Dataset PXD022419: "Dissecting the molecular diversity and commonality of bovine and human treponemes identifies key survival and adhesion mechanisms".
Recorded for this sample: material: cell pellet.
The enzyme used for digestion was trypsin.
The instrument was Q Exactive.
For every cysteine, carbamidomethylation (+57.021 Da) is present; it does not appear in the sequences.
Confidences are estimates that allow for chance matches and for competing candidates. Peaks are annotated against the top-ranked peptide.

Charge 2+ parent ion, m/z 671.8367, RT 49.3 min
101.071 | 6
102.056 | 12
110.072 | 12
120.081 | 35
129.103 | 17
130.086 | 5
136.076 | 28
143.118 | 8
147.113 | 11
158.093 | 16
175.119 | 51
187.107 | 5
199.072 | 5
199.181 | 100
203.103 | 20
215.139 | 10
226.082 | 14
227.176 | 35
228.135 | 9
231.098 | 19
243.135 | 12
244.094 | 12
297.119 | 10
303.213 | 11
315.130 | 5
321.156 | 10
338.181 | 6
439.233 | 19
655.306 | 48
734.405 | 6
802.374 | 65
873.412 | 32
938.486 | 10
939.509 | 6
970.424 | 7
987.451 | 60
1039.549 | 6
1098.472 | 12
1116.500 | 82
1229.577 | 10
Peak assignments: 175.119 is y1+ +R, 338.181 is y2+ +Y, 439.233 is y3+ +T, 655.306 is y5+ +SE, 802.374 is y6+ +F, 873.412 is y7+ +A, 987.451 is y8+ +N, 1116.500 is y9+ +E, 1229.577 is y10+ +L, 227.176 is b2+ +LL, 158.093 is y1-NH3+, 321.156 is y2-NH3+, 970.424 is y8-NH3+, 1098.472 is y9-H2O+, 199.181 is a2+, 203.103 is int ET-CO, 215.139 is int LE-CO, 226.082 is int EN-H2O, 231.098 is int ET, 243.135 is int LE, 244.094 is int EN, 297.119 is int ENA-H2O, 315.130 is int ENA, 102.056 is imm(E), 120.081 is imm(F), 136.076 is imm(Y)
Top candidate: LLENAFSETYR 99%
PTMs: none; Formula: C60H91N15O20; Theoretical neutral mass: 1341.6565 Da; Mass error: +1.8 ppm; Cleavages seen: 9 of 10